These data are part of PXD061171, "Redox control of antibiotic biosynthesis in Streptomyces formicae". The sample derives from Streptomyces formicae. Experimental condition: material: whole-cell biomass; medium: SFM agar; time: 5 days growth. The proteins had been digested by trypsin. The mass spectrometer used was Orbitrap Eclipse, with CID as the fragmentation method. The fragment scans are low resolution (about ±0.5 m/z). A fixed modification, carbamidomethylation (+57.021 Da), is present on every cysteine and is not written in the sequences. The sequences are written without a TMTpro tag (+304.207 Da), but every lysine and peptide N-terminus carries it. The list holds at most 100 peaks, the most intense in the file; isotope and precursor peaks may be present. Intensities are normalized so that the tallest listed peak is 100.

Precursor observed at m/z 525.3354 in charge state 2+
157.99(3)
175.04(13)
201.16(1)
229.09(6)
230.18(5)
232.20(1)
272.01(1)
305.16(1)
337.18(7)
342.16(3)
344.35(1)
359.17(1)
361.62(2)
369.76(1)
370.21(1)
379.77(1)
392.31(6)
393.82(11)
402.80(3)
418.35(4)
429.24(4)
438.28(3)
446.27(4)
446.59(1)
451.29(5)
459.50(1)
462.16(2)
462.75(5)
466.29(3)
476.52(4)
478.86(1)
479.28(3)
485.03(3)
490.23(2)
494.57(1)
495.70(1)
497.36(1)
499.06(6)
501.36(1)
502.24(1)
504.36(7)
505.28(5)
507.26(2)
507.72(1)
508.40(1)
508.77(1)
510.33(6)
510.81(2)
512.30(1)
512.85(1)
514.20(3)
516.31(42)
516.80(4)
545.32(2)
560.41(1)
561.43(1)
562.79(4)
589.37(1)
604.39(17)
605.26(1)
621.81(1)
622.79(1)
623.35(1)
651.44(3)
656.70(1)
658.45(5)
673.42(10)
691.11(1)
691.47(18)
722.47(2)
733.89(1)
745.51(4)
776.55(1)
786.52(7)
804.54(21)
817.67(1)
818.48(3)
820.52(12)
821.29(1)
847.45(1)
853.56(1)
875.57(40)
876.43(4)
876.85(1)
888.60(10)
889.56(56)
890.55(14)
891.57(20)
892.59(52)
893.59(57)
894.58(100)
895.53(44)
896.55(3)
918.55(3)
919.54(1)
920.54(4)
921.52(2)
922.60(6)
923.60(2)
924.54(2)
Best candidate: SLVSLAR
Confidence in the match: 0.99
Runners-up: none in contention
Modifications: only the fixed ones
Chemical formula: C40[13C]7H85N11[15N]2O13
Monoisotopic mass: 1048.6565 Da
Error: -0.3 ppm
Share of listed intensity explained: 27%
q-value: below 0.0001
Source protein: Xylose isomerase-like TIM barrel domain-containing protein (KY5_2900, A0A291Q8N4)
Protein's organism: Streptomyces formicae
Ions assigned: 175.04 y1 | 229.09 y2-NH3 | 342.16 y3-NH3 | 392.31 b1 | 429.24 y4-NH3 | 446.27 y4 | 516.31 precursor-H2O 2+ | 545.32 y5 | 604.39 b3 | 605.26 b3 13C | 658.45 y6 | 673.42 b4-H2O | 691.47 b4 | 786.52 b5-H2O | 804.54 b5 | 875.57 b6 | 876.43 b6 13C